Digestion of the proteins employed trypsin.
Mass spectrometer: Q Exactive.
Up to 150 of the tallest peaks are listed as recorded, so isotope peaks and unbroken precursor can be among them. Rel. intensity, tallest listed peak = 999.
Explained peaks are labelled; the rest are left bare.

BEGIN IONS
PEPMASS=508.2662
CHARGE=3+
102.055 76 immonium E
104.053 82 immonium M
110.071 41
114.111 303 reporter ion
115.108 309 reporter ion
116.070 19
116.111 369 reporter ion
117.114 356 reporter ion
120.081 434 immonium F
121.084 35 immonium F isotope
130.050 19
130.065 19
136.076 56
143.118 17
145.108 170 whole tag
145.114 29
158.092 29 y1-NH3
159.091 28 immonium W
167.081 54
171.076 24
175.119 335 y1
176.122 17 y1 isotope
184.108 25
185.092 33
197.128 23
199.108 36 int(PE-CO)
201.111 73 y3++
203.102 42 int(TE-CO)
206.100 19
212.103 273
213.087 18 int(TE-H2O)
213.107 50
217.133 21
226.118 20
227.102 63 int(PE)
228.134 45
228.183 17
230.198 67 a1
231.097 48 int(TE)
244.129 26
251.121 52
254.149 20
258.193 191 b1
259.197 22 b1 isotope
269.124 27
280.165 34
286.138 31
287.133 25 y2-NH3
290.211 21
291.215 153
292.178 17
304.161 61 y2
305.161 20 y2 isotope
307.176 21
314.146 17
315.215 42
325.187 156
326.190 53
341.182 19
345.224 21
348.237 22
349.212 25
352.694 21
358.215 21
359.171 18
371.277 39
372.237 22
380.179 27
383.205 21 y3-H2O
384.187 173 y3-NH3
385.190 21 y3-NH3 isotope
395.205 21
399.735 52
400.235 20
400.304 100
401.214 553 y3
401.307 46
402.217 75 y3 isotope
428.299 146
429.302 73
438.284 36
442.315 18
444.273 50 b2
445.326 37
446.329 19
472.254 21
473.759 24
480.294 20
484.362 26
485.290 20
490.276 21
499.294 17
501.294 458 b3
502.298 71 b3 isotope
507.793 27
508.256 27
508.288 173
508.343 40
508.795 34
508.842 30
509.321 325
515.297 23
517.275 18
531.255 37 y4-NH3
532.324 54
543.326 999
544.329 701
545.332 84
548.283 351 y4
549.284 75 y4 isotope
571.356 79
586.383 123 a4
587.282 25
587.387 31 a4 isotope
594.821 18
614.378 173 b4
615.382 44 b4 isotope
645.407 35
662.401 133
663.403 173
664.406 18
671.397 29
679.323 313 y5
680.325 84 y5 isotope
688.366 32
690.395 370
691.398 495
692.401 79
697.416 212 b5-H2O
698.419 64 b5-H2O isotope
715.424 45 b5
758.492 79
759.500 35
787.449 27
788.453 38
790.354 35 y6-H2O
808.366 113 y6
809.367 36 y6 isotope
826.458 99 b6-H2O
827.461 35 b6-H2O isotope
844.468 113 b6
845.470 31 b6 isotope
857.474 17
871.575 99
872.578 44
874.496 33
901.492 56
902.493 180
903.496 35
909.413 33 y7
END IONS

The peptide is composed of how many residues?
The peptide has 11 residues.

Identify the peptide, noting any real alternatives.
[iTRAQ4plex]-LWGLTEMFPER
Confidence in the match: 99%
Close rivals: nothing close

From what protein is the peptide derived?
Mitochondrial import receptor subunit TOM22 homolog (Tomm22, Q9CPQ3), residues 48 to 58.

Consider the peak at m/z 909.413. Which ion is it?
m/z 909.413: y7, the last 7 residues (TEMFPER), charge 1+.

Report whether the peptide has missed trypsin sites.
No, none.